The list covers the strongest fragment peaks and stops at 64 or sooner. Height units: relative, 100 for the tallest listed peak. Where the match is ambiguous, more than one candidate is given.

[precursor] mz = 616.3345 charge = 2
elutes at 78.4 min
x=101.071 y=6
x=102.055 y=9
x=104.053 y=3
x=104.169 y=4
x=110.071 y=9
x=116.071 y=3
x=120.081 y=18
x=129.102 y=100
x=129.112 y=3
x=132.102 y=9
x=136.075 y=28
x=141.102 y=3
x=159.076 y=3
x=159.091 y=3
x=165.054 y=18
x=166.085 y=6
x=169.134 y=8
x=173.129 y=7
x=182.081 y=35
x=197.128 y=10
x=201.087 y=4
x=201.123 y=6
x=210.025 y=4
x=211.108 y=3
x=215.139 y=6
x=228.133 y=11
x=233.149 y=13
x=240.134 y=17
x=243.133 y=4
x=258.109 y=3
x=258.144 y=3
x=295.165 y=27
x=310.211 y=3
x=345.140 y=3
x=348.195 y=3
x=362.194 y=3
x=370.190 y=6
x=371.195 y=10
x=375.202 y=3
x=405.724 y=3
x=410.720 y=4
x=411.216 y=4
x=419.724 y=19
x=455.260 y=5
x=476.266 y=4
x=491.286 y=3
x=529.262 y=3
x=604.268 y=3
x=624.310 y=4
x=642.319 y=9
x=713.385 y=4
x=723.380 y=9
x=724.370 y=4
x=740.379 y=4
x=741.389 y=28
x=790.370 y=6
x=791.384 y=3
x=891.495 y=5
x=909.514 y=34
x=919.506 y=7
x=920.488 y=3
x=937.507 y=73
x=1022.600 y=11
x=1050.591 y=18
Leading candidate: EQIRDVPVLY
Assignment confidence: 99%
Formula: C56H90N14O17 | Theoretical neutral mass: 1230.6608 Da | Cleavages seen: 7 of 9 | Protein: Pre-mRNA-processing-splicing factor 8 (PRPF8, Q6P2Q9) | Location: 111-120 | Measured neutral mass: 1230.654 Da | Residues whose order the peaks leave open: E1-Q2, R4-D5
Ions assigned:
- Q immonium, 101.07
- a(1), 102.06
- R immonium, 129.11
- Y immonium, 136.08
- internal VP-CO, 169.13
- y(1), 182.08
- internal VP, 197.13
- b(2), 258.11
- y(2), 295.17
- internal PVL, 310.21
- b(6)-H2O 2+, 362.19
- b(3), 371.20
- b(7)-H2O 2+, 410.72
- b(7) 2+, 419.72
- y(4), 491.29
- b(5)-H2O, 624.31
- b(5), 642.32
- b(6)-H2O, 723.38
- b(6), 741.39
- a(8), 909.51
- b(8)-H2O, 919.51
- b(8)-NH3, 920.49
- b(8), 937.51
- a(9), 1022.60
- b(9), 1050.59

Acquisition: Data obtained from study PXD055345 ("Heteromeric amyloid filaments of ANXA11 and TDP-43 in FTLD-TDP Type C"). The sample analysed here came from Homo sapiens. Experimental condition: material: prefrontal cortex, sarkosyl-insoluble filament extract; clinical group: FTLD-TDP type C; extract: sarkosyl-insoluble, chymotrypsin digest; fraction: 2. The proteins underwent chymotrypsin digestion. Run on Q Exactive Plus, fragmented with HCD.